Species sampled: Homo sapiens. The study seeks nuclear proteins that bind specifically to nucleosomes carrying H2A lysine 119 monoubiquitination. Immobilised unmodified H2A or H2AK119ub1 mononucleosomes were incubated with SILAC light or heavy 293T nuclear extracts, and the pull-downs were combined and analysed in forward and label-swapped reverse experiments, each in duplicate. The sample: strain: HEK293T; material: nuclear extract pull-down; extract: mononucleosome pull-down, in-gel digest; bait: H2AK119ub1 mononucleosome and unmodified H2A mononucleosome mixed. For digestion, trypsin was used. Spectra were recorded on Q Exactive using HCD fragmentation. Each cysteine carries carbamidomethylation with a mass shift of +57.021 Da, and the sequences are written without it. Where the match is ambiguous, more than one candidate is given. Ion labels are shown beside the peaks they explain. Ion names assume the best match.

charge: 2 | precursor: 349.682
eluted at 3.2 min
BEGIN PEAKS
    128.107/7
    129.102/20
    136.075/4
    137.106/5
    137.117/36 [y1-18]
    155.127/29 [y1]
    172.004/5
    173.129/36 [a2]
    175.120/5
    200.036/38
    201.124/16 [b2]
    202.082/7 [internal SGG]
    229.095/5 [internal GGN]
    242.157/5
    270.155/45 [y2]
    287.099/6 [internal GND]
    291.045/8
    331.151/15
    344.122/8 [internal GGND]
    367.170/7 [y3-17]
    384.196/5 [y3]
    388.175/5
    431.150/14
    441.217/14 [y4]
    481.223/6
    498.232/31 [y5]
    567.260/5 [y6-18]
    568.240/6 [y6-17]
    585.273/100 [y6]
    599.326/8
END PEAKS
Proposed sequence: ISGGNDK[+8.0142], probability 99%
Mods: a heavy SILAC label on K7; Chemical formula: C21[13C]6H47N7[15N]2O12; Backbone bonds with an ion: 6 of 6; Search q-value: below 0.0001; Species: Homo sapiens; Order not fixed by the main ion series: none